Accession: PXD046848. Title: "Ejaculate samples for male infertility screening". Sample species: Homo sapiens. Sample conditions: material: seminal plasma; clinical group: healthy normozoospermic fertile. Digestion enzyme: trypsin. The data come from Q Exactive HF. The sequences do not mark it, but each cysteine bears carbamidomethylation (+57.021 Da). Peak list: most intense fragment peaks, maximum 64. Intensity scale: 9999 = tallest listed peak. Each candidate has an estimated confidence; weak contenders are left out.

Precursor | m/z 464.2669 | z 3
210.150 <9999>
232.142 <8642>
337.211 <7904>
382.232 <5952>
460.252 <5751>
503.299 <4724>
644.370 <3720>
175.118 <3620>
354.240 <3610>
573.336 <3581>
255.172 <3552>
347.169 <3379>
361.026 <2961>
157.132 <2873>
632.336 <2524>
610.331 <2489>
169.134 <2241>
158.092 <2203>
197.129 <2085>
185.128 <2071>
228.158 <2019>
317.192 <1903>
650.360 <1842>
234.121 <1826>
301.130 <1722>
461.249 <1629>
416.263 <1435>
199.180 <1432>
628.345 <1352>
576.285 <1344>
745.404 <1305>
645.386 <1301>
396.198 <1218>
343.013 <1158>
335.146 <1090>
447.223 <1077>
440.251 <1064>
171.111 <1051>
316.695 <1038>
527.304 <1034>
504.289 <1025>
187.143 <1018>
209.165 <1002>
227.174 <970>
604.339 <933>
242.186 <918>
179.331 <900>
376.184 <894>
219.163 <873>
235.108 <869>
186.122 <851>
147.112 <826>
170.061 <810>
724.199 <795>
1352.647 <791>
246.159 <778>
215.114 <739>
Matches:
- HYLLTLFSVAAR - 0.99
PTMs: none
Calculated mass: 1389.7769 Da
Precursor mass error: +1.4 ppm
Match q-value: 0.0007
Species: Homo sapiens
Precursor neutral mass: 1389.779 Da
Fragment annotation: 158.092 is y_1-NH3 | 175.118 is y_1 | 246.159 is y_2 | 301.130 is b_2 | 317.192 is y_3 | 382.232 is y_7 2+ | 396.198 is b_3-H2O | 416.263 is y_4 | 503.299 is y_5 | 527.304 is b_4 | 610.331 is b_5-H2O | 628.345 is b_5 | 650.360 is y_6